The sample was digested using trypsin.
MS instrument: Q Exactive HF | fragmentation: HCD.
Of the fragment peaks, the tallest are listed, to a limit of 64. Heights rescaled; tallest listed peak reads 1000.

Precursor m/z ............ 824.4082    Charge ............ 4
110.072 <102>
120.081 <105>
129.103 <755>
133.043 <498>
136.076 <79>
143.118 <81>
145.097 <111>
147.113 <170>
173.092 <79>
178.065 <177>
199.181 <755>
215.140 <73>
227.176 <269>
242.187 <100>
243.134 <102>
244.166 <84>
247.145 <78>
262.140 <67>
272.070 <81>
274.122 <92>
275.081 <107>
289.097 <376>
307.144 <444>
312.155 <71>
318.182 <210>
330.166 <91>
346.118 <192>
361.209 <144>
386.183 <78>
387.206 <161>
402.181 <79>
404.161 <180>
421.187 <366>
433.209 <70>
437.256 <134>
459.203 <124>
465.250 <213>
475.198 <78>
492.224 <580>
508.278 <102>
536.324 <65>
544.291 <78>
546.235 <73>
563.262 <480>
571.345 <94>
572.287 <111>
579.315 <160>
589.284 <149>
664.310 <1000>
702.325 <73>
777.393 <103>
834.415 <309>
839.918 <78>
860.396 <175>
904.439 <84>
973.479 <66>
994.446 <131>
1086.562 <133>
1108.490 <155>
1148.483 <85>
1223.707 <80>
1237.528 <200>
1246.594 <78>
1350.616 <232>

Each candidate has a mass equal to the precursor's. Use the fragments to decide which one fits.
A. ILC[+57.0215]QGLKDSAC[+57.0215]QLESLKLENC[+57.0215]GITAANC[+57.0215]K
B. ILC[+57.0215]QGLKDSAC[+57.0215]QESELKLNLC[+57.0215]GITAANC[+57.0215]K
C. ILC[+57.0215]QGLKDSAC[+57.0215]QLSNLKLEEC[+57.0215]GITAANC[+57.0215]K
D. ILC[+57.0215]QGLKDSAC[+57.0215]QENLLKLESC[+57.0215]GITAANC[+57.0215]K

Option: A; peptide: ILC[+57.0215]QGLKDSAC[+57.0215]QLESLKLENC[+57.0215]GITAANC[+57.0215]K. How many b and y ions match? 19 for A, 15 for B, 15 for C and 14 for D.

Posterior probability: 99%
Peak identities:
mz,ion
129.103,y(1)-H2O
133.043,imm. C(cam)
145.097,int TA-CO
147.113,y(1)
173.092,int TA
199.181,a(2)
215.140,int IT
227.176,b(2)
242.187,int LK
243.134,int LE
274.122,int LC[+57.0215]
275.081,int NC[+57.0215]
289.097,int C[+57.0215]Q
307.144,y(2)
312.155,int LES-H2O
330.166,int LES
346.118,int C[+57.0215]QG
387.206,b(3)
402.181,int LC[+57.0215]Q
404.161,y(3)-NH3
421.187,y(3)
459.203,int LC[+57.0215]QG
475.198,y(4)-NH3
492.224,y(4)
544.291,a(5)
546.235,y(5)-NH3
563.262,y(5)
572.287,b(5)
664.310,y(6)
777.393,y(7)
834.415,y(8)
839.918,y(15)(2+)
904.439,y(16)(2+)
994.446,y(9)
1086.562,b(10)
1108.490,y(10)
1237.528,y(11)
1246.594,b(11)
1350.616,y(12)